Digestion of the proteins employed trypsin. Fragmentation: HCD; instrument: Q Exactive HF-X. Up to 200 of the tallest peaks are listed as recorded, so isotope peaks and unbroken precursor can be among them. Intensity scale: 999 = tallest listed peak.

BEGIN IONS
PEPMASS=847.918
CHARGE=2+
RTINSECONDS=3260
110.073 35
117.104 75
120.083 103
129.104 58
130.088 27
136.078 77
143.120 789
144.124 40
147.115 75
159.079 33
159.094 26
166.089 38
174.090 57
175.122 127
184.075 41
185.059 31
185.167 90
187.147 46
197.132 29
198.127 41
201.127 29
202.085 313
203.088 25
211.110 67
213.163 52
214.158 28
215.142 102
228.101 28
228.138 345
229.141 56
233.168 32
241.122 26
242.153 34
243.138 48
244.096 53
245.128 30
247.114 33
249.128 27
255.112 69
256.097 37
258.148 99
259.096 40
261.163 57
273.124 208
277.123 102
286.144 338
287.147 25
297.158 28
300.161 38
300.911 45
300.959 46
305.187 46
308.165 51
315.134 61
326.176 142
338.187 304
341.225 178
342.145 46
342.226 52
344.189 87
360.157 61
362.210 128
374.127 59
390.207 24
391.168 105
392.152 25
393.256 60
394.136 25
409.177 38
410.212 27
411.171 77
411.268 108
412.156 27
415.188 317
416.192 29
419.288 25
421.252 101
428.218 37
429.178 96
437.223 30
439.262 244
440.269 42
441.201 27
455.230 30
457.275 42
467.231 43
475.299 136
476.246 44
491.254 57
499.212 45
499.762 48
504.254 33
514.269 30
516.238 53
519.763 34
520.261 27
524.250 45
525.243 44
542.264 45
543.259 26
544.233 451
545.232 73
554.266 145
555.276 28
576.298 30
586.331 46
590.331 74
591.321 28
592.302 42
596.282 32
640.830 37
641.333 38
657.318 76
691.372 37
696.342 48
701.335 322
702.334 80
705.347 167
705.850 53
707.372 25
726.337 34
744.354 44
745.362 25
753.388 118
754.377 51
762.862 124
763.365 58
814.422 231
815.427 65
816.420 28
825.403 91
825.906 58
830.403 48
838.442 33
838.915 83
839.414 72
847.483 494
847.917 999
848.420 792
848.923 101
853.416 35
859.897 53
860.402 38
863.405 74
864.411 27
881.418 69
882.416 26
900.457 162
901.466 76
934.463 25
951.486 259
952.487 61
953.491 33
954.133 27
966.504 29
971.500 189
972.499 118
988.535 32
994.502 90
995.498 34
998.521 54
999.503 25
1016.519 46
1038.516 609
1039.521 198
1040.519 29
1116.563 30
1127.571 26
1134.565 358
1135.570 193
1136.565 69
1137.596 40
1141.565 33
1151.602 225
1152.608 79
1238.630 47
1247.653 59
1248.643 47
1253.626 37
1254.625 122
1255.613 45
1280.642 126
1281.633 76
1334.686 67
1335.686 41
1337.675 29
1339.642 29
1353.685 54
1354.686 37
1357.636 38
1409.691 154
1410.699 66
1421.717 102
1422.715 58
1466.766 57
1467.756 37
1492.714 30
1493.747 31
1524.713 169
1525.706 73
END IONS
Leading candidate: [Carbamidomethyl]-IDEEISHIFSEYR
Conf.: very likely
Mods: carbamidomethylation on the N-terminus
Theoretical neutral mass: 1693.7948 Da
Share of listed intensity explained: 56%
Neutral mass: 1693.821 Da
Residues whose order the peaks leave open: none
Annotation:
110.073  immonium H
120.083  immonium F
136.078  immonium Y
143.120  a1
144.124  a1 M+1
175.122  y1
201.127  int IS
215.142  int EI-CO
233.168  int IF-CO
243.138  int EI
258.148  a2
259.096  int EE
261.163  int IF
286.144  b2
287.147  b2 M+1
338.187  y2
374.127  int DEE
415.188  b3
416.192  b3 M+1
467.231  y3
476.246  y7++
516.238  a4
519.763  y8++
520.261  y8++ M+1
544.233  b4
545.232  b4 M+1
554.266  y4
640.830  y10++
641.333  y10++ M+1
657.318  b5
696.342  y11-H2O++
701.335  y5
702.334  y5 M+1
705.347  y11++
705.850  y11++ M+1
726.337  b6-H2O
744.354  b6
745.362  b6 M+1
762.862  y12++
763.365  y12++ M+1
814.422  y6
815.427  y6 M+1
838.915  parent-H2O++
839.414  parent-H2O++ M+1
847.917  parent++
848.420  parent++ M+1
848.923  parent++ M+2
853.416  a7
863.405  b7-H2O
864.411  b7-H2O M+1
881.418  b7
882.416  b7 M+1
934.463  y7-NH3
951.486  y7
952.487  y7 M+1
953.491  y7 M+2
966.504  a8
994.502  b8
995.498  b8 M+1
1038.516  y8
1039.521  y8 M+1
1040.519  y8 M+2
1134.565  y9-NH3
1135.570  y9-NH3 M+1
1136.565  y9-NH3 M+2
1141.565  b9
1151.602  y9
1152.608  y9 M+1
1280.642  y10
1339.642  b11-H2O
1357.636  b11
1409.691  y11
1410.699  y11 M+1
1524.713  y12
1525.706  y12 M+1